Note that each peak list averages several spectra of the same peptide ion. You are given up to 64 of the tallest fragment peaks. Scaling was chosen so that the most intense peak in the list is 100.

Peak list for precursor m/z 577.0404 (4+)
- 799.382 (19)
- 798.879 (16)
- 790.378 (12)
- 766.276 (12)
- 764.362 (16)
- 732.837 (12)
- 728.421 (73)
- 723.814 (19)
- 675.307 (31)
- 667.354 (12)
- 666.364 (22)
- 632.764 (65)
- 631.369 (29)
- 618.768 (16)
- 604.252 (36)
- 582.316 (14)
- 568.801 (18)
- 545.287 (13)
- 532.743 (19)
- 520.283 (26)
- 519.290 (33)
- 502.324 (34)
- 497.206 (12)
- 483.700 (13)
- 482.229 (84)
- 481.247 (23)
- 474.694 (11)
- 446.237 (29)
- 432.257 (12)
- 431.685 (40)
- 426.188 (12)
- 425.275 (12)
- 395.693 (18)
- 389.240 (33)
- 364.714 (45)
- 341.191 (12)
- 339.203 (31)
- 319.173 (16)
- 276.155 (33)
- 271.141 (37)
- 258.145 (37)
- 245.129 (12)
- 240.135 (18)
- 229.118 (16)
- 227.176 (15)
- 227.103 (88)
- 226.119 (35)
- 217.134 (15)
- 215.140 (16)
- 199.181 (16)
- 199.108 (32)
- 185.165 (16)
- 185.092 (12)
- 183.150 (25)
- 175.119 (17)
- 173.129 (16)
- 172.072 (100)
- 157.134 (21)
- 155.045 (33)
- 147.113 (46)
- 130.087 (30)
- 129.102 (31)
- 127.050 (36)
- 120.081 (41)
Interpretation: GNVIDPLDMVDGISLPELLEK, carrying a potassium ion in place of a proton (+37.956 Da) at an undetermined site
Confidence: highly likely, 90%
Other possibilities: none close
Protein's organism: Escherichia coli
What each peak is:
  172.07 b_2
  482.23 b_5-NH3
  728.42 y_6
  147.11 y_1
  364.71 y_6^2
  271.14 b_3
  258.15 y_2-H2O
  502.32 y_4
  276.16 y_2
  155.05 b_2-NH3
  389.24 y_3
  129.10 y_1-H2O
  130.09 y_1-NH3
  631.37 y_5
  799.38 y_14^2 isotope
  798.88 y_14^2
  582.32 int. PELLE
  790.38 y_14-NH3^2

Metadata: The sample under study is from Escherichia coli. The spectra were recorded with HCD fragmentation.